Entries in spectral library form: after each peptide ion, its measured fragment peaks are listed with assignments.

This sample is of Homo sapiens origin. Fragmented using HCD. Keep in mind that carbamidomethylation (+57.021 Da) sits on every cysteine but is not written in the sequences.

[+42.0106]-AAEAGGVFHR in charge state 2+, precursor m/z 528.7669
102.056	26	imm E
110.072	34	imm H
112.088	9	imm R-NH3
114.056	9	b1
120.082	27	imm F
129.103	23	?
130.087	9	?
136.077	24	?
147.114	17	?
155.083	12	?
157.134	11	?
158.093	12	y1-NH3
171.150	15	?
173.093	26	int AE-CO
173.129	9	?
175.120	77	y1
185.093	78	b2
185.129	10	?
197.129	11	?
199.182	11	?
201.088	81	int AE
201.124	9	?
214.156	10	?
269.107	18	?
286.141	9	a3
312.180	14	y2
314.137	53	b3
336.684	12	y6²⁺
364.182	11	?
372.206	12	y7²⁺
385.174	10	b4
427.719	19	y8-H2O²⁺
459.250	30	y3
519.812	17	?
520.304	29	?
615.340	23	y5
672.361	100	y6
743.399	96	y7
854.427	9	y8-H2O
872.444	20	y8
ID confidence: very high

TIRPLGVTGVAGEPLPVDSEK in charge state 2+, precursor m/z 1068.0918
129.103	6	y1-H2O
130.087	4	y1-NH3
147.113	9	y1
169.134	5	?
258.146	4	y2-H2O
276.157	6	y2
312.156	12	int PVD
363.189	43	y3
371.241	18	b3
399.188	6	int PVDS
478.216	28	y4
510.220	4	?
528.232	9	int PVDSE
656.325	10	y6-H2O
674.338	100	y6
737.466	9	b7
838.522	4	b8
884.475	50	y8
961.031	7	y19²⁺
966.616	5	a10
994.604	17	b10
995.631	7	?
1046.084	12	?
1047.069	11	?
1059.089	17	precursor-H2O²⁺
1060.574	6	?
1065.643	14	b11
1070.052	4	?
1070.533	10	y10
1122.678	7	b12
1141.574	10	y11
1223.722	10	a13
1251.710	60	b13
1398.709	4	y14
1433.855	26	a15
1461.847	66	b15
1657.970	8	b17
1658.971	9	b17 isotope
1764.932	7	y18
1772.994	21	b18
ID confidence: very high

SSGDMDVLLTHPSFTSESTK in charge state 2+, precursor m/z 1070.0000
129.103	6	y1-H2O
136.076	5	?
147.113	5	y1
213.088	5	?
335.194	14	y3
347.120	10	b4
465.200	12	int FTSE
575.176	5	b6-H2O
593.189	23	b6
674.252	11	b7-H2O
692.262	18	b7
773.911	14	y14²⁺
779.402	5	?
779.910	6	?
787.335	10	b8-H2O
805.344	14	b8
831.414	5	?
886.419	6	y8
896.946	5	y16²⁺
897.449	15	?
918.418	9	b9
965.449	5	?
982.971	10	y18²⁺
983.472	100	y9
1001.460	10	b10-H2O
1002.472	12	b10-H2O isotope
1020.472	4	?
1024.981	5	?
1025.484	12	?
1052.497	4	?
1061.000	19	precursor-H2O²⁺
1120.526	47	y10
1138.526	15	b11-H2O
1156.525	15	b11
1221.584	55	y11
1316.683	4	?
1326.121	5	?
1334.663	46	y12
1447.748	28	y13
1661.837	6	y15
ID confidence: very high